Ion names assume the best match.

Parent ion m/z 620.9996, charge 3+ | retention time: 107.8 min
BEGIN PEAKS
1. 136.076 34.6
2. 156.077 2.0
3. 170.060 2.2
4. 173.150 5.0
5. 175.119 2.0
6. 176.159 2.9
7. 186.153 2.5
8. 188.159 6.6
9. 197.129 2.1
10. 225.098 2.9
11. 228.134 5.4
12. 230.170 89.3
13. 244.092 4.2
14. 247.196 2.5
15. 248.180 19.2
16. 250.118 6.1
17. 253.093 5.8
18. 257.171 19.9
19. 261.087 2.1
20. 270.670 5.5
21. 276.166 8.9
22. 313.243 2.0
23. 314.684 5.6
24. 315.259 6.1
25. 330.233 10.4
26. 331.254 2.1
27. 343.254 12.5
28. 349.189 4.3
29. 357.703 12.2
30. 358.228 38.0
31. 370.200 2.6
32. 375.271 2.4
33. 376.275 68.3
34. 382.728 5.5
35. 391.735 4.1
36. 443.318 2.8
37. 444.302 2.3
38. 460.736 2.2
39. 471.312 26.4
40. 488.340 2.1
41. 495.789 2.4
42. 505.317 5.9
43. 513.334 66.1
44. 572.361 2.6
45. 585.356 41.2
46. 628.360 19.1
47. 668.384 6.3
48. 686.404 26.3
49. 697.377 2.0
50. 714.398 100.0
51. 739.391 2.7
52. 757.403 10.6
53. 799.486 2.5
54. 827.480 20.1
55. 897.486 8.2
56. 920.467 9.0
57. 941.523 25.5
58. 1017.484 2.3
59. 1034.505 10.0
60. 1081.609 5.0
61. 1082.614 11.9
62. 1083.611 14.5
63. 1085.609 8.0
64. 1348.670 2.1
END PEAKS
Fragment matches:
| m/z | ion |
|---|---|
| 376.275 | y1 +K[TMT6plex] |
| 513.334 | y2 +H |
| 257.171 | y2++ |
| 628.360 | y3 +D |
| 314.684 | y3++ |
| 757.403 | y4 +E |
| 920.467 | y5 +Y |
| 460.736 | y5++ |
| 1034.505 | y6 +N |
| 358.228 | b1 +[TMT6plex]-Q |
| 471.312 | b2 +L |
| 585.356 | b3 +N |
| 714.398 | b4 +E |
| 827.480 | b5 +I |
| 941.523 | b6 +N |
| 739.391 | y4-H2O |
| 370.200 | y4-H2O++ |
| 1017.484 | y6-NH3 |
| 697.377 | b4-NH3 |
| 330.233 | a1 |
| 443.318 | a2 |
| 686.404 | a4 |
| 799.486 | a5 |
| 225.098 | int(DH-CO) |
| 228.134 | int(LN) |
| 244.092 | int(NE) |
| 253.093 | int(DH) |
| 136.076 | imm Y |
| 230.170 | cleaved tag |
Putative peptide: [TMT6plex]-QLNEINYEDHK[TMT6plex]
Probability: 99%
Also possible: -
Mods: a TMT 6/10/11-plex tag on the N-terminus and a TMT 6/10/11-plex tag on K11; Elemental formula: C76[13C]8H131N19[15N]2O26; Error: -0.7 ppm; Bond coverage: 10 of 10; Protein's organism: Homo sapiens; Stretches of unproven order: none

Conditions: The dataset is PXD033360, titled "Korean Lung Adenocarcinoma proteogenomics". Derived from Homo sapiens. Experimental condition: material: lung tissue; clinical group: never-smoker lung adenocarcinoma without EGFR or ALK alteration; extract: tryptic peptides, high-pH reversed-phase fraction, global proteome; fraction: 4. The protease used was trypsin. Acquisition: HCD on Q Exactive.